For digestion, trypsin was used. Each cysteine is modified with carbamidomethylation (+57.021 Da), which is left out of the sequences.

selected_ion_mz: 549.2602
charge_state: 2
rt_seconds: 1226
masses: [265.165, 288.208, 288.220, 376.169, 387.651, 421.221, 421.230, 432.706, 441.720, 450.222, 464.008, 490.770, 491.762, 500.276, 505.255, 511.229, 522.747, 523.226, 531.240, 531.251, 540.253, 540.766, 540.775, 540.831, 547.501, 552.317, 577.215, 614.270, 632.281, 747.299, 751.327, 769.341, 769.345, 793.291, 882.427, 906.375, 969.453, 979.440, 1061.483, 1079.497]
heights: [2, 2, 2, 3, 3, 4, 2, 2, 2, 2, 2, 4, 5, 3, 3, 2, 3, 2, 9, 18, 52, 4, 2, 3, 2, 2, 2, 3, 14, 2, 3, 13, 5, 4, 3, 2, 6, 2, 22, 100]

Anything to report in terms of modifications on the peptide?
Yes, namely phosphorylation on Y6.

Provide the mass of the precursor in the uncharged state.
Result 1096.506 Da; calc: (m/z − 1.00728) × 2.

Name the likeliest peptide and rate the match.
QSLHTY(ph)LR, 0.99

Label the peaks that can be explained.
- 288.208: y2+
- 531.240: y3+
- 632.281: y4+
- 769.341: y5+
- 882.427: y6+
- 441.720: y6++
- 969.453: y7+
- 614.270: y4-H2O+
- 751.327: y5-H2O+
- 376.169: y5-H2O++
- 432.706: y6-H2O++
- 793.291: b6-NH3+
- 906.375: b7-NH3+
- 500.276: p-H3PO4++
- 540.253: p-H2O++

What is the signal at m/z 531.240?
m/z 531.240 is y3+: the last 3 residues (YLR), charge 1+.

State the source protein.
Nucleolar protein 56 (NOP56, O00567), residues 279 to 286.

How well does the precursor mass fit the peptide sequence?
m/z (calc) = 549.2606; error = -0.7 ppm.